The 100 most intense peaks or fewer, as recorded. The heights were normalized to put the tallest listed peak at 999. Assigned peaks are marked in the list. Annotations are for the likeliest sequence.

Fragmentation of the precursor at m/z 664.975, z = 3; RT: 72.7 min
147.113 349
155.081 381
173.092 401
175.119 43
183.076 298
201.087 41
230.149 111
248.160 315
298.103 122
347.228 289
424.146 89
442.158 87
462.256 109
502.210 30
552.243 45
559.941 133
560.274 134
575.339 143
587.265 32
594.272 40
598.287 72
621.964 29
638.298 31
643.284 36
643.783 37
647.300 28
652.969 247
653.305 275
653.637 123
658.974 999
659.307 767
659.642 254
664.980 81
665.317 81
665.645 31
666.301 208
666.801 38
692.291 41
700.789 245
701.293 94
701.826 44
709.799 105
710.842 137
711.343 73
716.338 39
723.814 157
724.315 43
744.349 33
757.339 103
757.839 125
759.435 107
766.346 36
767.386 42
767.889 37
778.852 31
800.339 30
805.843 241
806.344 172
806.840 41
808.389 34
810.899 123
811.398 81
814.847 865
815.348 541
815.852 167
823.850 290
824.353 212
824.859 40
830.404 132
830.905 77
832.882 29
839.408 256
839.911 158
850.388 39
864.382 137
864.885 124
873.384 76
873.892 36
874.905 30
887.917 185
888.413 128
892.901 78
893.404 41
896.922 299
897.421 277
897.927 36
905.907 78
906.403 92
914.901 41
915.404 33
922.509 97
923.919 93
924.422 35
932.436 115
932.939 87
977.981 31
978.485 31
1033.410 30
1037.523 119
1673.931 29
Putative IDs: no confident match
Observed mass: 1991.903 Da

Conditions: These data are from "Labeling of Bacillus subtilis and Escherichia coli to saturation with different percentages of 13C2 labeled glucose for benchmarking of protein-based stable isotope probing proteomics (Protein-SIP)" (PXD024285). Species in the dataset: Escherichia coli and Bacillus subtilis subsp. subtilis 6051-HGW. Benchmark for protein-based stable isotope probing: Escherichia coli and Bacillus subtilis pure cultures were grown to saturation labeling with glucose in which 0 to 10% was replaced by single-carbon labeled 13C2 glucose (eight levels, triplicate cultures). Proteomes were measured to test algorithms estimating 13C content of peptides. The sample: strain: ATCC 6051; material: cells; medium: Bacillus minimal medium with glucose; treatment: glucose-2-13C labeling; dose: 0% 13C2 glucose (natural abundance). The sample was digested using trypsin. Instrument and fragmentation method: Q Exactive Plus, HCD.